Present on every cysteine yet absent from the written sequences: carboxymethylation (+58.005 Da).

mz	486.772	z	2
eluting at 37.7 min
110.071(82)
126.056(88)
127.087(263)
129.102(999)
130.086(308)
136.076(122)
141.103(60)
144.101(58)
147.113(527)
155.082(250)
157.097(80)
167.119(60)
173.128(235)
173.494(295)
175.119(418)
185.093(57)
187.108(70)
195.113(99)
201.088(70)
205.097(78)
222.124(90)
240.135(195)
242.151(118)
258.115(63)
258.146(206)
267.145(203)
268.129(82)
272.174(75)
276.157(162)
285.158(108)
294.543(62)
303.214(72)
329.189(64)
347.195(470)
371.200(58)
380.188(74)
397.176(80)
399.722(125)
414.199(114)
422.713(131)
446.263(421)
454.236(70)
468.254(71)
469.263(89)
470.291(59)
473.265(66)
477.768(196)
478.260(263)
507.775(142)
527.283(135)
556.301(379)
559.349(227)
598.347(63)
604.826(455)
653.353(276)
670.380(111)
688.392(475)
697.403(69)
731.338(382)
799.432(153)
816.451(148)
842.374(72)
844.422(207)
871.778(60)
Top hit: (fo)-KQEIVAEK [0.90]
Chemical formula: C42H73N11O15
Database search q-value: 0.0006
Protein: Coronin-1C (CORO1C, Q9ULV4)
Species: Homo sapiens
Neutral mass: 971.529 Da
What each peak is:
mz,ion
147.113,y1+
276.157,y2+
347.195,y3+
446.263,y4+
559.349,y5+
688.392,y6+
816.451,y7+
157.097,b1+
285.158,b2+
414.199,b3+
527.283,b4+
130.086,y1-NH3+
258.146,y2-H2O+
329.189,y3-H2O+
670.380,y6-H2O+
799.432,y7-NH3+
399.722,y7-H2O++
267.145,b2-H2O+
268.129,b2-NH3+
397.176,b3-NH3+
129.102,a1+
477.768,p-H2O++
478.260,p-NH3++
201.088,int(AE)

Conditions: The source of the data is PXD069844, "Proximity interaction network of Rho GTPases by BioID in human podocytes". Organism: Homo sapiens. Sample details: material: immortalized podocytes, streptavidin pulldown; treatment: BioID bait Cdc42; genotype: wild type. Cleavage enzyme: trypsin. Which instrument? Orbitrap Fusion.